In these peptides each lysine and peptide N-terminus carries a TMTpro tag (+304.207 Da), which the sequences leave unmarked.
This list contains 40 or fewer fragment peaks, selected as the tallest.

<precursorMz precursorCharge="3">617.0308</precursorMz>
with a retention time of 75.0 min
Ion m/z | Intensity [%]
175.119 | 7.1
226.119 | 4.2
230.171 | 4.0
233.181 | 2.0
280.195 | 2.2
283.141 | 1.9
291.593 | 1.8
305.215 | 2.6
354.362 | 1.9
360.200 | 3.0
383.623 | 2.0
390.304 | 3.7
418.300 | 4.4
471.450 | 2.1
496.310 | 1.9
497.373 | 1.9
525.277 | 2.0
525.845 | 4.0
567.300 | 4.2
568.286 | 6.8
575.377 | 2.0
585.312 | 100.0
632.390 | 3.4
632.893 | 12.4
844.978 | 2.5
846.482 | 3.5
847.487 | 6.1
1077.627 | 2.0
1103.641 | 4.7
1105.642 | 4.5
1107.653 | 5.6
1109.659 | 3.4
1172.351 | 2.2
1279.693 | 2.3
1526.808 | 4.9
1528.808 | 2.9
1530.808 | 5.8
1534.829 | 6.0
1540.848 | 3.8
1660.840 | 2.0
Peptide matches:
1. IAKEVDPQGQR: secure, 99%
PTMs: only the fixed ones
Precursor error: -0.5 ppm
Intensity explained: 62%
Cleavages seen: 6 of 10
Protein: Dynamin-1 (Dnm1, P39053)
Protein's organism: Mus musculus
Measured neutral mass: 1848.071 Da
Residues the ladder does not order: A2-E4, P7-Q8, G9-Q10
Fragment annotation:
| m/z | ion |
|---|---|
| 175.119 | y1 |
| 226.119 | PQ internal |
| 283.141 | PQG internal |
| 305.215 | whole tag |
| 360.200 | y3 |
| 390.304 | a1 |
| 418.300 | b1 |
| 525.845 | b4^2+ |
| 568.286 | y5-NH3 |
| 575.377 | b5^2+ |
| 585.312 | y5 |
| 632.893 | b6^2+ |

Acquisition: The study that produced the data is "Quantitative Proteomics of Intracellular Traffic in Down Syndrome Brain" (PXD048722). Material from Mus musculus was analysed. Sample conditions: strain: Ts65Dn x B6C3F1 offspring; material: cerebral cortex synaptic fraction; extract: Triton-insoluble synaptic fraction. For digestion, trypsin was used. For these measurements the instrument was Orbitrap Fusion.